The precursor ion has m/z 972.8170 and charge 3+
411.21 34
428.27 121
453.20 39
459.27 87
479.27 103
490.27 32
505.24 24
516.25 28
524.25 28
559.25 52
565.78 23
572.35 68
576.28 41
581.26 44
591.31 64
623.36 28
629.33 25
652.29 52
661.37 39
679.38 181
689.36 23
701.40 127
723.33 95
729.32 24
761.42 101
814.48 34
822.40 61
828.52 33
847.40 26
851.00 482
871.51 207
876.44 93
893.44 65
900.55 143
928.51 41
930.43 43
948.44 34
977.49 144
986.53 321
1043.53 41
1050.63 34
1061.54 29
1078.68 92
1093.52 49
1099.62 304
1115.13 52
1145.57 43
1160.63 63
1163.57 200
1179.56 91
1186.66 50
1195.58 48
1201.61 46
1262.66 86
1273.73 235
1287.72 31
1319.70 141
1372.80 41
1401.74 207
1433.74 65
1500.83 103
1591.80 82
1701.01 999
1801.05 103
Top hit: TVEEQIM[Oxidation]TIYTGTNGYLDGLEIGQVR (confidence 99%)
Modified residues: oxidation on M7
Molecular formula: C126H202N32O45S
Share of listed intensity explained: 26%
Cleavages seen: 14 of 25
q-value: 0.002
Source protein: ATP synthase subunit alpha, chloroplastic (atpA, P56757)
Location: 430-455
Taxon: Arabidopsis thaliana
Order not shown by the fragments: T1-M7, Y10-T11, G12-T13, G23-R26
Explained peaks: 459.27 = y4 | 572.35 = y5 | 701.40 = y6 | 814.48 = y7 | 847.40 = b7 | 871.51 = y8 | 930.43 = b8-H2O | 948.44 = b8 | 986.53 = y9 | 1043.53 = b9-H2O | 1061.54 = b9 | 1099.62 = y10 | 1262.66 = y11 | 1319.70 = y12 | 1433.74 = y13 | 1591.80 = y15

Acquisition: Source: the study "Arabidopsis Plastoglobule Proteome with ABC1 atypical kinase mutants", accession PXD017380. Origin (species): Arabidopsis thaliana. Sample conditions: strain: Col-0; time: 2.5 weeks growth; medium: soil, 16 hour photoperiod. The enzyme used for digestion was trypsin. Spectra from Q Exactive.